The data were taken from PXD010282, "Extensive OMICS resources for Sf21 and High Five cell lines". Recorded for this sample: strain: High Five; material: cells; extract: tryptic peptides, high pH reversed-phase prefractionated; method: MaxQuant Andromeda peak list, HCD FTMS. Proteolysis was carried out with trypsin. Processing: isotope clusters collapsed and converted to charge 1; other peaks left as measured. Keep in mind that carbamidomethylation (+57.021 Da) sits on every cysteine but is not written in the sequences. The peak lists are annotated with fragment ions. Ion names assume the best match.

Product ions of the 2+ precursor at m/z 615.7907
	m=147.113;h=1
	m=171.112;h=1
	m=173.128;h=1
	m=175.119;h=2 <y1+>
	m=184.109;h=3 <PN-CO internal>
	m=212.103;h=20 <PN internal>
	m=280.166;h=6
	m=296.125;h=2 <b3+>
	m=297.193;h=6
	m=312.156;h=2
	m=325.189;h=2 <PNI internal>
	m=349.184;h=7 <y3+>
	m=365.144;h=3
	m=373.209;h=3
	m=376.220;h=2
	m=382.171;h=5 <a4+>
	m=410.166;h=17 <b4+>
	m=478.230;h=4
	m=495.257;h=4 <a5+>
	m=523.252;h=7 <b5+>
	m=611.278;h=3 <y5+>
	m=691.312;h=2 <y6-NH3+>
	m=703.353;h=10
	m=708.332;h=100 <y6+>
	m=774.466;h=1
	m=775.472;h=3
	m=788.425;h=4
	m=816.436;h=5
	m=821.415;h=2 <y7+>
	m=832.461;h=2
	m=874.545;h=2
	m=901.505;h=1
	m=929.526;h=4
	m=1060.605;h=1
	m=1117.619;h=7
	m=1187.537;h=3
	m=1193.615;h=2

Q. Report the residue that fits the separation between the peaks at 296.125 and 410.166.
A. The spacing comes out at 114.041. That corresponds to asparagine (N), residue mass 114.043.

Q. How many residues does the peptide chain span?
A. Peptide length = 11 residues.

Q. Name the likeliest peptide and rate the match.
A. [-17.0265]-QSPNIPFDSSR - confident

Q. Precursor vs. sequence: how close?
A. From the calculated m/z, 615.7911, an error of -0.7 ppm follows.

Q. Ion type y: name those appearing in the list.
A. y1, y3, y5, y6 and y7.

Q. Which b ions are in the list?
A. b3, b4 and b5.